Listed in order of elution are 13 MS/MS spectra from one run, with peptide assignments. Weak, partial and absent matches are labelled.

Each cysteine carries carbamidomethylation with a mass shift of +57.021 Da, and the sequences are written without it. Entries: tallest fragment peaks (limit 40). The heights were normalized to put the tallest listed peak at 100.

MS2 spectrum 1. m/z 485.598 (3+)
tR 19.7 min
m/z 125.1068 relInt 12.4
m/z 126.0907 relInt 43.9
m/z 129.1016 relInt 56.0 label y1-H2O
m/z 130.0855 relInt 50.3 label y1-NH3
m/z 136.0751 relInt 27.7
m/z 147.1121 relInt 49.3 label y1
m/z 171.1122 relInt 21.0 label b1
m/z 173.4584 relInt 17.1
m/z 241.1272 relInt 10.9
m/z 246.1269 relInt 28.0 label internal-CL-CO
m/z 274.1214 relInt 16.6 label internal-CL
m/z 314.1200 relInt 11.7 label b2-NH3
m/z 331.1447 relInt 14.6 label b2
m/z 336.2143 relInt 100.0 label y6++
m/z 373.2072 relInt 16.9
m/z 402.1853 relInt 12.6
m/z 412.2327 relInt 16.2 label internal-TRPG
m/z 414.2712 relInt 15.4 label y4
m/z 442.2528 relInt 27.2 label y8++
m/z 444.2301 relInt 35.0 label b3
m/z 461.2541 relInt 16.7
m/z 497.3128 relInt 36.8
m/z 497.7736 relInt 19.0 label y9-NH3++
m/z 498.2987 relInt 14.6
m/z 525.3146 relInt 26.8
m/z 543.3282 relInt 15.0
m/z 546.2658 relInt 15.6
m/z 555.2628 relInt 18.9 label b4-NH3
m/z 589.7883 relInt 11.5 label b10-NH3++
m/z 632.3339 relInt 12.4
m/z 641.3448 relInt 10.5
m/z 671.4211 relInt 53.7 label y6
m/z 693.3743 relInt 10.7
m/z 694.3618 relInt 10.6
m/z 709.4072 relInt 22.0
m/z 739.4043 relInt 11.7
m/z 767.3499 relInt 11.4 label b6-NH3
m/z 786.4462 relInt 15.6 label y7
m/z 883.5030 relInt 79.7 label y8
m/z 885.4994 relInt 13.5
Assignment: (ac)-KCLQPDTRPGIK
How sure: 0.90
Alternatives: nothing close
PTMs: acetylation on the N-terminus; Explained intensity: 64%; Bond coverage: 8 of 11

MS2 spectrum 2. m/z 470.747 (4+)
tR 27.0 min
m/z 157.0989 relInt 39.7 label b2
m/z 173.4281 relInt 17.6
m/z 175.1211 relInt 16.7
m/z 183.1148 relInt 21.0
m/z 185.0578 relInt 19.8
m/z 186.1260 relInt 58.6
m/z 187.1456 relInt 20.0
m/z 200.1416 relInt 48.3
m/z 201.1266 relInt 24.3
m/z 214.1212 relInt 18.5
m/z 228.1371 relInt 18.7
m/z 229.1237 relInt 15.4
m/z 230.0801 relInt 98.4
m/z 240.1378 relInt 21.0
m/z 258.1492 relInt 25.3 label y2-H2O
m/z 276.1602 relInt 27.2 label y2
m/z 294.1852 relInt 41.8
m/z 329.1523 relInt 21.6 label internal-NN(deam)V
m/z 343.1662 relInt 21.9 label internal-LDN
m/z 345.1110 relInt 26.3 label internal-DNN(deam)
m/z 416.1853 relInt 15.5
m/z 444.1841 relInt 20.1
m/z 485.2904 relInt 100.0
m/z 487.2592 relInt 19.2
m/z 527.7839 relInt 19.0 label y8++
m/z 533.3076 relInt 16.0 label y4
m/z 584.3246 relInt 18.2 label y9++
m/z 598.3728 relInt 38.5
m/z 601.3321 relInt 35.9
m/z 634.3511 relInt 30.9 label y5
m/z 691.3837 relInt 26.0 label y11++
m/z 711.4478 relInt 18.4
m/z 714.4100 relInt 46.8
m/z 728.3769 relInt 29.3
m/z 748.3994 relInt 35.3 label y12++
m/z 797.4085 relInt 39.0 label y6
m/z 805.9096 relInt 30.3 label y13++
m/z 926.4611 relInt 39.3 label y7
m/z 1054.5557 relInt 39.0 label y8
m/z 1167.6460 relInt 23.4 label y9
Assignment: GVLDNN(deam)VIKEYTEKEK
How sure: 0.60
Alternatives: GVLDN(deam)NVIKEYTEKEK, 0.40

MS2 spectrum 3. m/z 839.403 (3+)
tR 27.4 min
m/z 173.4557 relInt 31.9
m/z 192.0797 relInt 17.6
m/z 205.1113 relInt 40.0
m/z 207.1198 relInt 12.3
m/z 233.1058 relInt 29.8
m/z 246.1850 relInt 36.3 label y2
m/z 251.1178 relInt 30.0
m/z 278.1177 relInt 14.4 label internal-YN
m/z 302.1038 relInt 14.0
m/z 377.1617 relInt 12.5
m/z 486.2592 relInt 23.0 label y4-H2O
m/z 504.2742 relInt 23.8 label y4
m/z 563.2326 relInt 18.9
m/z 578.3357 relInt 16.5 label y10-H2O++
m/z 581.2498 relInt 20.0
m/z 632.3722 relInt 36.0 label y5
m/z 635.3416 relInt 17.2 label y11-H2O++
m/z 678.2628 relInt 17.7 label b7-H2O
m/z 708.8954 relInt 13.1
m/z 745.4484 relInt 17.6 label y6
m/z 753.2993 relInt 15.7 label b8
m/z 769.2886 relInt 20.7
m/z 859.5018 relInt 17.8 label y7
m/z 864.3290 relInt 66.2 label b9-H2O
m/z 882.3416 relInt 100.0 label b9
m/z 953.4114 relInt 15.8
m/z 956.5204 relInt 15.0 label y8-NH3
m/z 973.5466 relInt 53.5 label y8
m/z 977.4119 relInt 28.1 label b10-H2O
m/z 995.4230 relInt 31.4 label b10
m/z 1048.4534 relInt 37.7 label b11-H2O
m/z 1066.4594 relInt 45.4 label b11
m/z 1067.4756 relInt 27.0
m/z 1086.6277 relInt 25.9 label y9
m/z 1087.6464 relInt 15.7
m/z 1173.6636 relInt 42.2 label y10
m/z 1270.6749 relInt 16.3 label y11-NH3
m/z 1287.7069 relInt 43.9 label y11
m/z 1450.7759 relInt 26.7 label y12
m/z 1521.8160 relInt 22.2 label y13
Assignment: (carb)-AHGSGENGEIAYNSLNNIKEEVK
How sure: 0.85
Alternatives: nothing close
PTMs: carbamylation on the N-terminus; Explained intensity: 71%; Bond coverage: 13 of 22

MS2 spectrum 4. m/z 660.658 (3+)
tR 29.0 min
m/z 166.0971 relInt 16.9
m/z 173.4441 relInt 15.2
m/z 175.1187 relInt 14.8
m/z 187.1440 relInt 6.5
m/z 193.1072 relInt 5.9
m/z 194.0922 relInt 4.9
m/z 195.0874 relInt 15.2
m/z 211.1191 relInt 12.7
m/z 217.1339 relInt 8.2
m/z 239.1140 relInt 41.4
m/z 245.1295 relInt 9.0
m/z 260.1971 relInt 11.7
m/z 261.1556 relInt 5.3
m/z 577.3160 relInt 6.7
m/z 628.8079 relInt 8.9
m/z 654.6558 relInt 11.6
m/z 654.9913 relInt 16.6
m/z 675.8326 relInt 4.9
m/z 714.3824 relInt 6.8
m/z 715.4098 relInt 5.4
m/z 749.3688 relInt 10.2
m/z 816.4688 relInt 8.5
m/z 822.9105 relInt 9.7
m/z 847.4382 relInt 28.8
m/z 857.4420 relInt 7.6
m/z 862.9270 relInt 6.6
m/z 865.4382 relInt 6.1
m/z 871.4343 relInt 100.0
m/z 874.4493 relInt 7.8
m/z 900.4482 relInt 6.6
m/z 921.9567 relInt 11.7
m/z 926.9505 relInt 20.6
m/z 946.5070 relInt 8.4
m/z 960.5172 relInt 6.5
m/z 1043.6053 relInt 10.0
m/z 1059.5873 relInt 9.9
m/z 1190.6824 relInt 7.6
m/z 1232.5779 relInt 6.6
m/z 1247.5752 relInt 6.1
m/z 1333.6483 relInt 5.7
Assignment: no reliable match

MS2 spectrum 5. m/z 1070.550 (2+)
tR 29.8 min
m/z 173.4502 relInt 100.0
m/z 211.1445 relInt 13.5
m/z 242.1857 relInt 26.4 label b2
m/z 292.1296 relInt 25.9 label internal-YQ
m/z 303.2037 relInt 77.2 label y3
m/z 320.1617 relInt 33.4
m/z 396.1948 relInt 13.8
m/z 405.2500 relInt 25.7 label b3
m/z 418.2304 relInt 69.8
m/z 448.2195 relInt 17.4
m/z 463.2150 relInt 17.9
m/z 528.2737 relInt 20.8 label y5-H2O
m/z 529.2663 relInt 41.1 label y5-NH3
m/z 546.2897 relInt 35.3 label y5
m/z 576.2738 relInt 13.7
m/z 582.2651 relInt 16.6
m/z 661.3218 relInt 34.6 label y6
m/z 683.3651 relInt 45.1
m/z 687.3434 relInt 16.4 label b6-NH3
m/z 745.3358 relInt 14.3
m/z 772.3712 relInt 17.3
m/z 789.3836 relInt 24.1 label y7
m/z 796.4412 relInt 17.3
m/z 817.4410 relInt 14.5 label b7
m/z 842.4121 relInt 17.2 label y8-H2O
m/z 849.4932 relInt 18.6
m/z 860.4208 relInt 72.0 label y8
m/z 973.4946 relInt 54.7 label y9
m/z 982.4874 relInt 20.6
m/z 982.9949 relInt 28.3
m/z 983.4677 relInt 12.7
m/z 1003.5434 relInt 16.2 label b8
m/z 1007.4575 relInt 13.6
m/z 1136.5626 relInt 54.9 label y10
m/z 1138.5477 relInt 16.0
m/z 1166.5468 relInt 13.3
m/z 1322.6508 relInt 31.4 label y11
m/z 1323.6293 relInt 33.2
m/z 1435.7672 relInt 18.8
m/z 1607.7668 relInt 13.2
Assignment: IKYQGNIWYLAQDENGVK with an M+1 precursor
How sure: 0.99
Alternatives: nothing close
PTMs: none; Explained intensity: 50%; Bond coverage: 10 of 17

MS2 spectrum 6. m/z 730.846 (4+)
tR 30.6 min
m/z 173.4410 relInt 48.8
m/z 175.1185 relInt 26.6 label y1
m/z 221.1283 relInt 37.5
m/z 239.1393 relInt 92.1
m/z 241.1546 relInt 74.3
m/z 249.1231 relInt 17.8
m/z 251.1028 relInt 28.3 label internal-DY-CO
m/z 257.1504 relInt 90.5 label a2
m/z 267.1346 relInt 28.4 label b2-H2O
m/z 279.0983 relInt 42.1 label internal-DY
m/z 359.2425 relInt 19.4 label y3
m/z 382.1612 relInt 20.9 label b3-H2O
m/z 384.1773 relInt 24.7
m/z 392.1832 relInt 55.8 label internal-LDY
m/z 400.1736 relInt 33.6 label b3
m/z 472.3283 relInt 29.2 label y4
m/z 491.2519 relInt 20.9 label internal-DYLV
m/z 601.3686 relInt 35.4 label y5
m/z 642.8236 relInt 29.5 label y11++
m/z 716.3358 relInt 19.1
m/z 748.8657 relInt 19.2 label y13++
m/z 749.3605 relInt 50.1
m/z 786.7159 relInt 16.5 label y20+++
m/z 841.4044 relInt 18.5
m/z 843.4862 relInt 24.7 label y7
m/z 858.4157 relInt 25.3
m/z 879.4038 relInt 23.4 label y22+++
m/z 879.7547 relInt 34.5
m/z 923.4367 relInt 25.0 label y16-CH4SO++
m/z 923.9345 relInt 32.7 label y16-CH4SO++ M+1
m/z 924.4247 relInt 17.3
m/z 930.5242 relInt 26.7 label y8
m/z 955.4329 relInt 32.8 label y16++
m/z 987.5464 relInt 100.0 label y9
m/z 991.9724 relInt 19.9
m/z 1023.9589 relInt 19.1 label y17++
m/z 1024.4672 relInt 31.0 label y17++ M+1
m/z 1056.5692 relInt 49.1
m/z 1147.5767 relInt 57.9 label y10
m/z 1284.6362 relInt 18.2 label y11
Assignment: (ac)-ELDYLVVHHM(ox)EPDHCGSIEELALR
How sure: 0.45
Alternatives: nothing close

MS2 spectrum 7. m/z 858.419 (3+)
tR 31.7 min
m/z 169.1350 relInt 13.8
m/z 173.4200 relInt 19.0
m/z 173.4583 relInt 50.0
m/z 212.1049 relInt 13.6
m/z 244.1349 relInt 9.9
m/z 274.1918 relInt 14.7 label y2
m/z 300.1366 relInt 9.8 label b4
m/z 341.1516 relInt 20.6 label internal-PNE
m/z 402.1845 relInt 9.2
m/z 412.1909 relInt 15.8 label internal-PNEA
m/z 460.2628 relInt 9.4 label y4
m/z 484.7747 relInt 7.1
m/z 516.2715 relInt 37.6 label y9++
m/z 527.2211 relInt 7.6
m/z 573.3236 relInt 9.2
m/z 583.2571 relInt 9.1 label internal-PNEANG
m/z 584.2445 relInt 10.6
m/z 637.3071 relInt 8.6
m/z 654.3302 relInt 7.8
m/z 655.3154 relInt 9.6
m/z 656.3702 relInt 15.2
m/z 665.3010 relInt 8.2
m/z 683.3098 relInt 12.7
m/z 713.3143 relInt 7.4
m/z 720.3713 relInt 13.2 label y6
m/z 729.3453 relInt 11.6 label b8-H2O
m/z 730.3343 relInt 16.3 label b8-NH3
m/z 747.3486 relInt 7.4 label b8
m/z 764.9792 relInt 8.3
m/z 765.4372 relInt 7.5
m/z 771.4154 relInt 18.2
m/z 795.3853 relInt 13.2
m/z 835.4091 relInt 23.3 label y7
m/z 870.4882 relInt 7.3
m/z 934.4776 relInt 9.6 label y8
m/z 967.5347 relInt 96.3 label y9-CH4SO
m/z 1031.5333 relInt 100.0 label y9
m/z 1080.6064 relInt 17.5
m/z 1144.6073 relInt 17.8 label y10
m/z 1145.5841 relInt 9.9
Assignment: GGNAFNSVPNEANGVIPVDM(ox)LGEVR with an M+1 precursor
How sure: 0.75
Alternatives: GGNAFNSVPNEAN(deam)GVIPVDM(ox)LGEVR, 0.10

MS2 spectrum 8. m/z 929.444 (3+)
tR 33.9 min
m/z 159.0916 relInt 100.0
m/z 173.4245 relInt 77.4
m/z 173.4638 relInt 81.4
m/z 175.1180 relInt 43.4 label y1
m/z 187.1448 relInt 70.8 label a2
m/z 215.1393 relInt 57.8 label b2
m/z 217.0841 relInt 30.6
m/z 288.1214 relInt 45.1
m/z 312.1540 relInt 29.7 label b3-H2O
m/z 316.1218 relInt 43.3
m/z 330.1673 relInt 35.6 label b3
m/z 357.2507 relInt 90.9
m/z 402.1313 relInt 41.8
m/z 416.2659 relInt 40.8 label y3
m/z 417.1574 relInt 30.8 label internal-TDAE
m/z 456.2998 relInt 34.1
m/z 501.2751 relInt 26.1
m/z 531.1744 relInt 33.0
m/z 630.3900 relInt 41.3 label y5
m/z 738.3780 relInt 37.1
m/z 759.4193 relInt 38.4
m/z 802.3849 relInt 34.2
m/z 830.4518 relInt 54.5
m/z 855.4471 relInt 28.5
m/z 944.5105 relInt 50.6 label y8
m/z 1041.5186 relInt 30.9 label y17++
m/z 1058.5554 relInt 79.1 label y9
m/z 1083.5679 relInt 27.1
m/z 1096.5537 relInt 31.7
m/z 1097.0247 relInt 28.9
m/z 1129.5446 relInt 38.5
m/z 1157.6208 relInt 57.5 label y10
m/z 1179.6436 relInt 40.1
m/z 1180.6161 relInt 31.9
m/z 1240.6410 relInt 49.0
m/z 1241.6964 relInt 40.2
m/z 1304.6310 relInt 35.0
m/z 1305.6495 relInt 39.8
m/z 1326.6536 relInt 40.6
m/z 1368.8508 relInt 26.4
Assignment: ITDAESSYDELEKM(ox)VNNAETILQR with an M+1 precursor
How sure: 0.90
Alternatives: nothing close
PTMs: oxidation on M14; Explained intensity: 32%; Bond coverage: 9 of 23

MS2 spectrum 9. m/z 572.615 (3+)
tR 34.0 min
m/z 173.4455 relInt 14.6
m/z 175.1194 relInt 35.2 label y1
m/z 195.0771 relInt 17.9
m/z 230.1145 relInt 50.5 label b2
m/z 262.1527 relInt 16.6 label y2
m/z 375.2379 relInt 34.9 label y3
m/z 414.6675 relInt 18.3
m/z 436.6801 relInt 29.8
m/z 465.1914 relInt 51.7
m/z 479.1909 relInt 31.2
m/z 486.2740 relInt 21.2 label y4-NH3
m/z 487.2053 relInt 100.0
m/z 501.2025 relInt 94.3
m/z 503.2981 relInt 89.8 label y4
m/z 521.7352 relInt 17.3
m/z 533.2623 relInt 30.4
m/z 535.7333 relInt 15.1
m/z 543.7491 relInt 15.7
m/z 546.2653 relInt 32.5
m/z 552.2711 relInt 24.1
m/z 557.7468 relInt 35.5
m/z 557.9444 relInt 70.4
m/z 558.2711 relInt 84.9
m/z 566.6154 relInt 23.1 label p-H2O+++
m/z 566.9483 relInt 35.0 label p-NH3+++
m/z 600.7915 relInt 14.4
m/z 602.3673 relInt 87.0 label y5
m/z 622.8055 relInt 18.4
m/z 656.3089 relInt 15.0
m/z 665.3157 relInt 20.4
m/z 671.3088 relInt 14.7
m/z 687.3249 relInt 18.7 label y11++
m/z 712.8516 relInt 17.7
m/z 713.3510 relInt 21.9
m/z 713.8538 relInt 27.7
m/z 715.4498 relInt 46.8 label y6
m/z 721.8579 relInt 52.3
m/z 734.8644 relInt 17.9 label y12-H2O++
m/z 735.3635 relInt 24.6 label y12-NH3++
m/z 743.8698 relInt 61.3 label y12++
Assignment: TQLETFNELVQLSR plus a calcium ion in place of two protons (+37.947 Da), site not determined
How sure: 0.90
Alternatives: nothing close

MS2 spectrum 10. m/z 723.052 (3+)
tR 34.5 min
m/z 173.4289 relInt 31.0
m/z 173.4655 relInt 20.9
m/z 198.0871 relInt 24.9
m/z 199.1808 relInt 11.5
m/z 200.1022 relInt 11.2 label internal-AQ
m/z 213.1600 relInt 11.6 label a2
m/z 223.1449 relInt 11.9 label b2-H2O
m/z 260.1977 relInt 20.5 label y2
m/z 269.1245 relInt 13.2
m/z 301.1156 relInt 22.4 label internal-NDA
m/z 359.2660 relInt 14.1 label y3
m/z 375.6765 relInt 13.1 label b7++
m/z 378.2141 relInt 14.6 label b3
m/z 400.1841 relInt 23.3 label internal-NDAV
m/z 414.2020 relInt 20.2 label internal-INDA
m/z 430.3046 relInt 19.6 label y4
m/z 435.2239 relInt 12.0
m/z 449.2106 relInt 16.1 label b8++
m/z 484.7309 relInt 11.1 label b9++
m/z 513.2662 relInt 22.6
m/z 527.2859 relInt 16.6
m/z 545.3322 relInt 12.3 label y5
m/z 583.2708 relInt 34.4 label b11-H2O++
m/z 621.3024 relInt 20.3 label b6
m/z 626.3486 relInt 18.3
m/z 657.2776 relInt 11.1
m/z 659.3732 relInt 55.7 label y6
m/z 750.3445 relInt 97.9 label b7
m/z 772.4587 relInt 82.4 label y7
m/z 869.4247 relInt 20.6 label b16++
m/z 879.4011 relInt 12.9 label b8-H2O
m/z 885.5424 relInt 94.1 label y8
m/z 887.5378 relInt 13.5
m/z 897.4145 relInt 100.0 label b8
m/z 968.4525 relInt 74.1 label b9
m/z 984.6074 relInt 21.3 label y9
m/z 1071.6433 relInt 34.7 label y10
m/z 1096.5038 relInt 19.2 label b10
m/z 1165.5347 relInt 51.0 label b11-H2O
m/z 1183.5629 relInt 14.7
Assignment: (ac)-VVHGGEEFAQSVLINDAVLK
How sure: 0.80
Alternatives: nothing close

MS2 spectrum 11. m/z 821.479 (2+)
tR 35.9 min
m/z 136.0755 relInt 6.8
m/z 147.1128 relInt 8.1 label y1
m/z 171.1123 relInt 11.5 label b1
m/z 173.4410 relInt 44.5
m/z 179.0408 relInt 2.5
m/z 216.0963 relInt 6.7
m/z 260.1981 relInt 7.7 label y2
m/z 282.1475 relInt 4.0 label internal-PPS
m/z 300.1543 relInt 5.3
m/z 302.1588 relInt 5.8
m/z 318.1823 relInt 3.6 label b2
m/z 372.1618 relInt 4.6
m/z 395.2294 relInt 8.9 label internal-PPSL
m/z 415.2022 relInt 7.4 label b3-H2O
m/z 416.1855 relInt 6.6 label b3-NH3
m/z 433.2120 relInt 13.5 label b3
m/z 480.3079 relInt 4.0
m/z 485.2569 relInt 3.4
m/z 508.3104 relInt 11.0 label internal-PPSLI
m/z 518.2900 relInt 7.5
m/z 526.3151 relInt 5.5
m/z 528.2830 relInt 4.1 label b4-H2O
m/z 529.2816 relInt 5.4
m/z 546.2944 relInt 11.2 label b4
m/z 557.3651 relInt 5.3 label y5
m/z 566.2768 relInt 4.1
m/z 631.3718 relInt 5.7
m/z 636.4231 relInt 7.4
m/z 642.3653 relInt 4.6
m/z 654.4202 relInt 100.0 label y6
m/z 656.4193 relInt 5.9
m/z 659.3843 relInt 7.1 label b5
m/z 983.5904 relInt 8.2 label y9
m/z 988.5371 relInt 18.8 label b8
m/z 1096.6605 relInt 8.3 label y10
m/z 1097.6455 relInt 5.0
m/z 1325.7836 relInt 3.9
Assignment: (ac)-KFDIITLDPPSLIK
How sure: 0.90
Alternatives: nothing close
PTMs: acetylation on the N-terminus; Explained intensity: 64%; Bond coverage: 9 of 13

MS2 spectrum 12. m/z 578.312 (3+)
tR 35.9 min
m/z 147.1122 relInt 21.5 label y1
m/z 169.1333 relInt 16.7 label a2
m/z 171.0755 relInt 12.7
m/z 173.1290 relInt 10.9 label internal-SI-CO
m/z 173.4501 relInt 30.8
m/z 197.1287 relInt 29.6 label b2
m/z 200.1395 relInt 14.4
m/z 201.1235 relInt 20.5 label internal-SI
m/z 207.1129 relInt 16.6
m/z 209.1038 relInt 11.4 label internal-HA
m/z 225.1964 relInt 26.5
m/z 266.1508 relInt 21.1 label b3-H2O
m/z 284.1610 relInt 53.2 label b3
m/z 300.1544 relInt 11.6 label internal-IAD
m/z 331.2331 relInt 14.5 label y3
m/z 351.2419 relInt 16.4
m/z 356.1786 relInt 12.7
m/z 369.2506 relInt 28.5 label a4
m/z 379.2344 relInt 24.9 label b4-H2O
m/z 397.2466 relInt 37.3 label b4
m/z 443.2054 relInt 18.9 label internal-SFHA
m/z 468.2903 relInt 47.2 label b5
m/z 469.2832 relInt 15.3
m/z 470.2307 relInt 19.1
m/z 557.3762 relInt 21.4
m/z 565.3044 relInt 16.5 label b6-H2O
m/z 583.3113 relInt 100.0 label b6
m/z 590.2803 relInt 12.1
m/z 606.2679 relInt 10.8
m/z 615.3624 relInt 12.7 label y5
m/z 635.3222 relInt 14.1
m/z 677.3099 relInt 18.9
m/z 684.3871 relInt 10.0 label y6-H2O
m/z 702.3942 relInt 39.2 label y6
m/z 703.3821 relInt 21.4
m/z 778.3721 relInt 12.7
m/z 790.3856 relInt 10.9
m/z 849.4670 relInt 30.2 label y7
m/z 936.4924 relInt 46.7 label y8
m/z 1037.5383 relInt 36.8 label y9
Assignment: (+26)-IGSIADITSFSFHAIK
How sure: 0.90
Alternatives: nothing close
PTMs: an acetaldehyde adduct on the N-terminus; Explained intensity: 70%; Bond coverage: 12 of 15

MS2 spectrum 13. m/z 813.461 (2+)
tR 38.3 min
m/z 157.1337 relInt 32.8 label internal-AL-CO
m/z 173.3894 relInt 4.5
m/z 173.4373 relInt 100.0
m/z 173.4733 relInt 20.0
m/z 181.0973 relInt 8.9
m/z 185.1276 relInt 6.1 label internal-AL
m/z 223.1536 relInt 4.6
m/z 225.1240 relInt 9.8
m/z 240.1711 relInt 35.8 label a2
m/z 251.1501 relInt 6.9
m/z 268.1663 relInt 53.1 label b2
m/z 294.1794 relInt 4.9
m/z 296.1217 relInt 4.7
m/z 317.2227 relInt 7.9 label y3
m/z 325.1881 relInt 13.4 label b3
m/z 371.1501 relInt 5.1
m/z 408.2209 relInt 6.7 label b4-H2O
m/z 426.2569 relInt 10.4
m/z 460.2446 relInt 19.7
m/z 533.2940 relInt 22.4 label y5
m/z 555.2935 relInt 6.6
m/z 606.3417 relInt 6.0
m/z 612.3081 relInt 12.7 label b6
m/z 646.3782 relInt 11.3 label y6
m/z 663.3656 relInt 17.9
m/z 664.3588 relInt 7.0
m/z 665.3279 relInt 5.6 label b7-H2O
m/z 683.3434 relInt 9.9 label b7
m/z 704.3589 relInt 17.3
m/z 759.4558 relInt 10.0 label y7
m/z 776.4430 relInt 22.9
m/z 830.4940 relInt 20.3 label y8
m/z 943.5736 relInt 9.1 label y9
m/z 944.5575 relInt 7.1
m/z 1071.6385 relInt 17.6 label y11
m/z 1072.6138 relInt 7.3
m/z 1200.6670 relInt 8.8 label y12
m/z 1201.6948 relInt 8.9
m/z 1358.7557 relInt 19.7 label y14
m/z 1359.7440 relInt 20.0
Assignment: (+26)-IQGTEGALALISEAVK
How sure: 0.85
Alternatives: nothing close
PTMs: an acetaldehyde adduct on the N-terminus; Explained intensity: 49%; Bond coverage: 11 of 15

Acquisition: Taxonomy: Fusobacterium nucleatum subsp. nucleatum ATCC 23726. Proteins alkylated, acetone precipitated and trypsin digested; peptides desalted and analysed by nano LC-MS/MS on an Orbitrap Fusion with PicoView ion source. The sample: strain: ATCC 23726. The sample was digested using trypsin. MS instrument: Orbitrap Fusion | fragmentation: HCD.